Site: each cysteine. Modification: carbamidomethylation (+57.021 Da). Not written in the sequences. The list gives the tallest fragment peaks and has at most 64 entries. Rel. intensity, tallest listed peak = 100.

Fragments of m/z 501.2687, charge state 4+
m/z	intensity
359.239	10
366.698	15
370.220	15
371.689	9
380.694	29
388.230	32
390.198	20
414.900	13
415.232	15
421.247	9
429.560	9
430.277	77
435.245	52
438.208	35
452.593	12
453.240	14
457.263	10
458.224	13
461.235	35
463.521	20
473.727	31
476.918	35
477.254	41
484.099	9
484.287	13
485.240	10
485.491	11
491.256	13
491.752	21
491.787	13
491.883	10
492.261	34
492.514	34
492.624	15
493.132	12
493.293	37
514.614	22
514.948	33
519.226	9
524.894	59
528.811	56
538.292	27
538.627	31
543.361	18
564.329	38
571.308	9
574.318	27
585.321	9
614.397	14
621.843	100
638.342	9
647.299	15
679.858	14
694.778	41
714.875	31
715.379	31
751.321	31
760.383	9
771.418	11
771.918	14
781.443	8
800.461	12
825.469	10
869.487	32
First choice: AGKDTSSLDAAIRAALADGKA, probability 0.99
Formula: C83H144N26O31 | Calculated monoisotopic mass: 2001.0491 Da | Error: -1.7 ppm | Matched intensity: 53% | Backbone bonds with an ion: 11 of 20 | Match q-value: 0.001 | From protein: Fe-assimilating protein 1 (h43, Q9LD42) | Protein positions: 102-122 | Taxon: Chlamydomonas reinhardtii | Precursor neutral mass: 2001.046 Da | Specificity: one end was not made by the enzyme | Order not fixed by the main ion series: A1-S7, I12-R13, D18-K20
Peaks accounted for:
359.239	10	?
366.698	15	?
370.220	15	?
371.689	9	b8-H2O++
380.694	29	b8++
388.230	32	?
390.198	20	y4+
414.900	13	y13+++
415.232	15	y13+++ 13C
421.247	9	?
429.560	9	b13+++
430.277	77	?
435.245	52	?
438.208	35	b9++
452.593	12	y14+++
453.240	14	b14+++
457.263	10	?
458.224	13	?
461.235	35	y5+
463.521	20	?
473.727	31	b10++
476.918	35	b15+++
477.254	41	b15+++ 13C
484.099	9	?
484.287	13	y10-H2O++
485.240	10	?
485.491	11	?
491.256	13	?
491.752	21	?
491.787	13	?
491.883	10	?
492.261	34	?
492.514	34	?
492.624	15	?
493.132	12	?
493.293	37	y10++
514.614	22	b16+++
514.948	33	b16+++ 13C
519.226	9	?
524.894	59	?
528.811	56	y11++
538.292	27	b17+++
538.627	31	b17+++ 13C
543.361	18	?
564.329	38	y12++
571.308	9	?
574.318	27	y6+
585.321	9	?
614.397	14	?
621.843	100	y13++
638.342	9	b20+++
647.299	15	b7+
679.858	14	?
694.778	41	?
714.875	31	b15++
715.379	31	b15++ 13C
751.321	31	?
760.383	9	b8+
771.418	11	b16++
771.918	14	b16++ 13C
781.443	8	?
800.461	12	?
825.469	10	?
869.487	32	?

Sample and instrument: The sample was prepared from Chlamydomonas reinhardtii. Conditions of this sample: run type: fraction series; strain: UTEX 90; material: whole-cell native extract; treatment: DSSO crosslinking (0.5 mM, 1 hour); extract: size exclusion chromatography fraction of native extract; fraction: SEC fraction 16. The protease here was chymotrypsin. The peptide ions were fragmented by CID; the mass spectrometer was Orbitrap Fusion Lumos.